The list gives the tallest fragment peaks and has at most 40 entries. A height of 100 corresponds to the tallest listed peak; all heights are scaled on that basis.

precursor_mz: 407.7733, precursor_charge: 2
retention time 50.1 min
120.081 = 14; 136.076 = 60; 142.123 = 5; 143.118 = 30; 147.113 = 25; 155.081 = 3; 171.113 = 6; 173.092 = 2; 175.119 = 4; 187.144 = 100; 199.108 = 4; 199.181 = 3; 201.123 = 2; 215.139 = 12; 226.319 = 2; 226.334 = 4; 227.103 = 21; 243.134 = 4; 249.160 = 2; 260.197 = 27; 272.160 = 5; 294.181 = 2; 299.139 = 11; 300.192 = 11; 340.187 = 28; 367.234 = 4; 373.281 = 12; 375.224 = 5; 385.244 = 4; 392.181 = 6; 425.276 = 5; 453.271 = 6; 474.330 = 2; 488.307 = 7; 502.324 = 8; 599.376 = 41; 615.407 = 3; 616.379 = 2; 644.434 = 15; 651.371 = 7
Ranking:
1. AVGITLIK (prob. 0.99)
Modified residues: none; Calculated mass: 813.5324 Da; Share of listed intensity explained: 25%; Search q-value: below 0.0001; Observed mass: 813.532 Da; Stretches of unproven order: A1-V2, G3-I4
Ions assigned: a2 (143.12); y1 (147.11); b2 (171.11); y2 (260.20); internal-GIT (272.16); y3 (373.28); internal-GITL (385.24); y4 (474.33); y6 (644.43)

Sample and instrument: Species sampled: Rattus norvegicus. The sample: strain: Brown Norway; material: visual cortex; treatment: orchiectomy. The protease used was trypsin. These spectra were measured on Orbitrap Exploris 480.